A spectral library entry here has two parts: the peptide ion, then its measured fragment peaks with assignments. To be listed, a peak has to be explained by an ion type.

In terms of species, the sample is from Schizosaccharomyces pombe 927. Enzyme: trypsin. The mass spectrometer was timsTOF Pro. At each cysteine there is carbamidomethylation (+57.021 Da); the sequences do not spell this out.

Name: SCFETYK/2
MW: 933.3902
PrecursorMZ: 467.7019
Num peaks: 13
248.070 7 b2
292.167 11 y2-H2O
310.176 35 y2
360.155 20 int. FET-H2O
378.165 31 int. FET
393.213 8 y3-H2O
411.225 43 y3
437.149 8 int. CFE
522.254 33 y4-H2O
538.200 7 int. CFET
540.268 67 y4
687.335 100 y5
830.340 11 y6-NH3
ID confidence: 95%